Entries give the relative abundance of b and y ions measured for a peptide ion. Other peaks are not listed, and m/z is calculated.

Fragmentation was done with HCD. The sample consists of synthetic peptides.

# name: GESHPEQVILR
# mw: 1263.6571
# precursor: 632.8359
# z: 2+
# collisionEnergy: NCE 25
"M/Z","relative abundance","ion"
"175.119","6","y1+"
"187.071","2","b2+"
"288.203","2","y2+"
"383.162","22","b7++"
"401.287","3","y3+"
"411.162","46","b4+"
"427.758","4","y7++"
"496.288","21","y8++"
"500.355","2","y4+"
"508.215","1","b5+"
"539.804","37","y9++"
"604.325","1","y10++"
"628.414","4","y5+"
"637.258","2","b6+"
"757.457","4","y6+"
"765.316","1","b7+"
"854.509","100","y7+"
"864.385","2","b8+"
"977.469","3","b9+"
"991.568","2","y8+"
"1090.553","3","b10+"

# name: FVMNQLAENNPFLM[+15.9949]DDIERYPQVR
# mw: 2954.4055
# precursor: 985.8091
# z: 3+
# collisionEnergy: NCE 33
"M/Z","relative abundance","ion"
"175.119","47","y1+"
"247.144","100","b2+"
"378.185","11","b3+"
"492.228","20","b4+"
"499.299","22","y4+"
"530.799","11","y8++"
"588.312","30","y9++"
"620.286","15","b5+"
"662.362","15","y5+"
"775.885","9","y12++"
"818.463","17","y6+"
"897.946","45","y14++"
"954.967","19","y15++"
"1011.989","25","y16++"
"1060.590","28","y8+"
"1076.510","19","y17++"
"1112.029","55","y18++"
"1168.571","34","y19++"
"1175.617","19","y9+"
"1232.600","17","y20++"
"1258.589","32","b11+"

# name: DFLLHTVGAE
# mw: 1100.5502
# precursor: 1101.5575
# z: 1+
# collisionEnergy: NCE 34
"M/Z","relative abundance","ion"
"148.060","12","y1+"
"263.103","85","b2+"
"376.187","100","b3+"
"476.235","7","y5+"
"489.271","23","b4+"
"613.294","62","y6+"
"626.330","83","b5+"
"726.378","9","y7+"
"727.377","84","b6+"
"826.446","12","b7+"
"839.462","8","y8+"
"883.467","22","b8+"
"954.504","17","b9+"

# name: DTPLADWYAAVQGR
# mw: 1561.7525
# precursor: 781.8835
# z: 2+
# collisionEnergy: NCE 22
"M/Z","relative abundance","ion"
"175.119","1","y1+"
"217.082","2","b2+"
"232.140","5","y2+"
"314.135","3","b3+"
"360.199","9","y3+"
"427.219","5","b4+"
"459.267","6","y4+"
"475.746","1","y8++"
"498.256","8","b5+"
"530.305","8","y5+"
"601.342","11","y6+"
"613.283","3","b6+"
"625.320","1","y11++"
"673.846","100","y12++"
"724.370","1","y13++"
"764.405","14","y7+"
"799.362","5","b7+"
"950.484","8","y8+"
"962.425","3","b8+"
"1033.463","3","b9+"
"1065.511","15","y9+"
"1104.500","3","b10+"
"1136.548","10","y10+"
"1203.568","3","b11+"
"1249.632","2","y11+"
"1331.627","1","b12+"
"1346.685","3","y12+"
"1388.648","1","b13+"

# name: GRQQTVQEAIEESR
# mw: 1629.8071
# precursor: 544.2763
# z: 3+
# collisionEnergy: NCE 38
"M/Z","relative abundance","ion"
"171.598","1","b3++"
"175.119","26","y1+"
"214.130","13","b2+"
"235.627","2","b4++"
"260.622","1","y4++"
"262.151","71","y2+"
"286.151","15","b5++"
"317.164","3","y5++"
"335.685","4","b6++"
"342.188","12","b3+"
"391.194","45","y3+"
"399.714","3","b7++"
"464.236","6","b8++"
"470.247","29","b4+"
"499.754","1","b9++"
"520.236","100","y4+"
"571.295","67","b5+"
"581.291","1","y10++"
"633.320","77","y5+"
"670.363","45","b6+"
"704.357","74","y6+"
"709.350","1","y12++"
"798.422","19","b7+"
"833.400","54","y7+"
"927.464","19","b8+"
"961.458","40","y8+"
"998.501","10","b9+"
"1060.527","3","y9+"
"1111.585","1","b10+"
"1161.575","1","y10+"

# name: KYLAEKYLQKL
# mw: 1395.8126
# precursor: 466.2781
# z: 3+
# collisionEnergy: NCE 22
"M/Z","relative abundance","ion"
"132.102","15","y1+"
"260.197","9","y2+"
"292.166","4","b2+"
"332.705","15","y5++"
"388.255","7","y3+"
"396.753","6","y6++"
"405.250","4","b3+"
"448.747","9","b7++"
"461.274","69","y7++"
"476.287","4","b4+"
"496.792","8","y8++"
"501.340","12","y4+"
"505.289","7","b8++"
"553.334","33","y9++"
"569.319","7","b9++"
"605.329","14","b5+"
"633.366","32","b10++"
"634.866","100","y10++"
"664.403","18","y5+"
"733.424","13","b6+"
"992.578","4","y8+"

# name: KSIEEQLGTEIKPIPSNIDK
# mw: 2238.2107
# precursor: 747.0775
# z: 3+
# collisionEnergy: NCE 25
"M/Z","relative abundance","ion"
"147.113","14","y1+"
"216.134","6","b2+"
"262.140","14","y2+"
"329.218","3","b3+"
"375.224","4","y3+"
"442.248","8","y8++"
"458.261","4","b4+"
"506.295","14","y9++"
"558.283","6","b10++"
"562.837","10","y10++"
"587.304","2","b5+"
"673.352","34","y6+"
"677.882","2","y12++"
"706.393","8","y13++"
"715.362","7","b6+"
"727.398","4","b13++"
"762.935","7","y14++"
"783.940","14","b14++"
"786.436","2","y7+"
"826.965","8","y15++"
"828.446","8","b7+"
"883.488","100","y8+"
"885.468","5","b8+"
"891.486","13","y16++"
"933.004","9","b17++"
"956.007","16","y17++"
"986.515","4","b9+"
"989.546","8","b18++"
"1011.583","11","y9+"
"1012.549","16","y18++"
"1047.060","17","b19++"
"1056.065","46","y19++"
"1115.558","29","b10+"
"1124.667","5","y10+"
"1228.642","38","b11+"
"1356.737","3","b12+"
"1411.779","3","y13+"

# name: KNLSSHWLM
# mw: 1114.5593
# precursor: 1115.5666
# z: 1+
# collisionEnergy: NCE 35
"M/Z","relative abundance","ion"
"150.058","1","y1+"
"243.145","7","b2+"
"356.229","8","b3+"
"443.261","7","b4+"
"449.222","9","y3+"
"530.293","14","b5+"
"586.281","39","y4+"
"667.352","100","b6+"
"673.313","10","y5+"
"760.345","10","y6+"
"853.432","97","b7+"
"873.429","6","y7+"
"966.516","59","b8+"
"987.472","9","y8+"

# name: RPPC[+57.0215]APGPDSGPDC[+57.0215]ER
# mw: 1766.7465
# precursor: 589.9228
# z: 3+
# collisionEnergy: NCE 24
"M/Z","relative abundance","ion"
"175.119","1","y1+"
"254.161","5","b2+"
"256.126","1","b4++"
"291.644","7","b5++"
"304.162","2","y2+"
"338.640","44","y5++"
"340.171","10","b6++"
"367.150","39","y6++"
"368.682","14","b7++"
"410.666","16","y7++"
"417.208","3","b8++"
"464.192","8","y3+"
"474.721","16","b9++"
"511.245","14","b4+"
"516.706","58","y9++"
"518.237","28","b10++"
"545.217","3","y10++"
"546.748","22","b11++"
"579.219","6","y4+"
"582.282","100","b5+"
"593.743","89","y11++"
"595.275","1","b12++"
"629.262","10","y12++"
"676.272","68","y5+"
"733.293","39","y6+"
"736.356","64","b7+"
"757.804","3","y14++"
"820.325","29","y7+"
"935.352","13","y8+"
"948.436","14","b9+"
"1032.405","9","y9+"
"1035.468","7","b10+"
"1089.427","10","y10+"
"1092.489","12","b11+"
"1186.479","5","y11+"

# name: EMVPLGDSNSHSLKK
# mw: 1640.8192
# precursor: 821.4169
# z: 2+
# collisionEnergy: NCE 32
"M/Z","relative abundance","ion"
"147.113","9","y1+"
"261.090","58","b2+"
"475.324","10","y4+"
"536.773","9","y10++"
"593.315","10","y11++"
"641.841","100","y12++"
"691.375","15","y13++"
"699.415","7","y6+"
"900.490","19","y8+"
"1015.517","7","y9+"
"1072.538","43","y10+"
"1185.622","17","y11+"
"1282.675","77","y12+"

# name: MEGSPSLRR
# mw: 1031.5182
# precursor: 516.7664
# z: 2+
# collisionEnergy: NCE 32
"M/Z","relative abundance","ion"
"175.119","40","y1+"
"261.090","36","b2+"
"314.698","25","y5++"
"318.112","15","b3+"
"331.220","2","y2+"
"358.214","7","y6++"
"386.725","100","y7++"
"405.144","8","b4+"
"444.304","1","y3+"
"451.246","20","y8++"
"531.336","3","y4+"
"628.389","21","y5+"
"715.421","2","y6+"
"772.442","18","y7+"
"858.414","16","b8+"
"901.485","6","y8+"

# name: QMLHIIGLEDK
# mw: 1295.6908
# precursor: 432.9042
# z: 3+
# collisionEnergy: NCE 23
"M/Z","relative abundance","ion"
"147.113","7","y1+"
"252.637","3","y4++"
"255.628","1","b4++"
"260.106","1","b2+"
"262.140","20","y2+"
"281.148","4","y5++"
"312.170","4","b5++"
"337.690","6","y6++"
"368.712","2","b6++"
"391.182","11","y3+"
"394.232","4","y7++"
"397.223","1","b7++"
"462.761","15","y8++"
"504.266","9","y4+"
"510.249","9","b4+"
"518.286","1","b9++"
"519.303","28","y9++"
"561.288","100","y5+"
"575.800","1","b10++"
"584.823","10","y10++"
"623.333","6","b5+"
"674.372","30","y6+"
"736.417","1","b6+"
"787.456","8","y7+"
"793.439","1","b7+"
"906.523","1","b8+"
"924.515","1","y8+"

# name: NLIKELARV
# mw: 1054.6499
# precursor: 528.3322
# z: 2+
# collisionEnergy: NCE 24
"M/Z","relative abundance","ion"
"228.134","64","b2+"
"274.187","4","y2+"
"341.218","42","b3+"
"345.224","7","y3+"
"358.227","6","y6++"
"414.769","50","y7++"
"458.309","14","y4+"
"469.793","31","b8++"
"471.311","15","y8++"
"587.351","63","y5+"
"598.356","8","b5+"
"711.440","5","b6+"
"715.446","100","y6+"
"828.530","64","y7+"